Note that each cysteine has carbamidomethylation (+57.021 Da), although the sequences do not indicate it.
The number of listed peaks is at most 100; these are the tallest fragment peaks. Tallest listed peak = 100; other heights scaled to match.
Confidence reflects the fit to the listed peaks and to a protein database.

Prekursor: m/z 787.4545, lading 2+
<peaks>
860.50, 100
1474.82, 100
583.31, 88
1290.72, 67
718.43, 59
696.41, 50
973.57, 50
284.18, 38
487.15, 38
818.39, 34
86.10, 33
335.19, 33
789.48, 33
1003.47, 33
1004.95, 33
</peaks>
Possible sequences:
1. (+28.03)-AALESTLAAITESLK(+28.03)	0.40
Observed mass: 1572.894 Da
Ion assignments: 86.10 = imm. L/I | 583.31 = b6-H2O+ | 718.43 = y6+ | 789.48 = y7+ | 860.50 = y8+ | 1290.72 = y12+ | 1474.82 = y14+

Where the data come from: Derived from Escherichia coli. Sample conditions: extract: phosphopeptide enrichment. Enzyme used for proteolysis: trypsin. Measured on TripleTOF 5600.